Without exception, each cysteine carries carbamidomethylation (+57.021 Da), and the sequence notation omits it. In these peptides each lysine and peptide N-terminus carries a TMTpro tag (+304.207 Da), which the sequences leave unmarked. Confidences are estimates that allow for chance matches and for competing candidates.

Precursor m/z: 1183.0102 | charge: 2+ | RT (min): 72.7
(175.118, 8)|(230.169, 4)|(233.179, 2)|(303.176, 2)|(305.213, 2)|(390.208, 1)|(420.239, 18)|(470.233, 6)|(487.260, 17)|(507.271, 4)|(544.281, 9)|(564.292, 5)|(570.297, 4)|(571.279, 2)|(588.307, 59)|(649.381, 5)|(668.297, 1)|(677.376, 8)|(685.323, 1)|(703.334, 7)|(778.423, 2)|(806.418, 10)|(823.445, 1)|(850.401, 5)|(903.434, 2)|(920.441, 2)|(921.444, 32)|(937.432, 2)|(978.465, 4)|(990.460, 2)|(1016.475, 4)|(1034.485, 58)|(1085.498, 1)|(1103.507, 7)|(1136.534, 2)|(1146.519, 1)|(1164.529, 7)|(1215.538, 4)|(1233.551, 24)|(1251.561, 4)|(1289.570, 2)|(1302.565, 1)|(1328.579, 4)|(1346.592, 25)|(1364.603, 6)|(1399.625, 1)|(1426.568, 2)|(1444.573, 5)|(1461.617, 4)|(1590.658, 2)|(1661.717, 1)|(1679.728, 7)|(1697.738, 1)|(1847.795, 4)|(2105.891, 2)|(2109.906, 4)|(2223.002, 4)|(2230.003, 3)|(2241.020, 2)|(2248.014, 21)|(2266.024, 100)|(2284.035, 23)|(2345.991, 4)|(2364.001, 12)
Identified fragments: 175.12 y1, 303.18 y2, 390.21 y3, 487.26 y4, 588.31 y5, 703.33 y6, 850.40 y7, 937.43 y8, 1034.49 y9, 1444.57 y13, 420.24 b1, 507.27 b2, 564.29 b3, 677.38 b4, 806.42 b5, 921.44 b6, 978.47 b7, 1164.53 b9, 470.23 y4-NH3, 570.30 y5-H2O, 571.28 y5-NH3, 685.32 y6-H2O, 1016.48 y9-H2O, 1103.51 y10-H3PO4, 1289.57 y12-H3PO4, 1346.59 y13-H3PO4, 1426.57 y13-H2O, 1461.62 y14-H3PO4, 1590.66 y15-H3PO4, 1847.80 y18-H3PO4, 903.43 b6-H2O, 1146.52 b9-H2O, 1233.55 b10-H3PO4, 1679.73 b14-H3PO4, 649.38 a4, 778.42 a5, 1136.53 a9, 305.21 cleaved tag
Possible sequences:
1. DSGLEDGGES(ph)PSFDTPSQR (near certain, 98%)
Modifications: phosphorylation on S10; Formula: C88[13C]7H147N24[15N]2O42P; Calculated mass: 2364.0079 Da; Mass error: -0.9 ppm; Intensity explained: 62%; Residues whose order the peaks leave open: G8-E9

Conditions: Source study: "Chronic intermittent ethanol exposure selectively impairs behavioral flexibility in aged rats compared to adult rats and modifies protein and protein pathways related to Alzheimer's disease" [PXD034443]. Species of origin: Rattus norvegicus. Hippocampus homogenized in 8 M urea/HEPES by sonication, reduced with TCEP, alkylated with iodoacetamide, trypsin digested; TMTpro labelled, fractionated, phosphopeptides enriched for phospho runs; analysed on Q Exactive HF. The sample: material: hippocampus; time: aged (70 weeks old at start); extract: phosphopeptide enrichment; tmt mix: ethanol gavage and water gavage rats; fraction: 11. The digesting enzyme was trypsin. The peptides were measured on Q Exactive HF.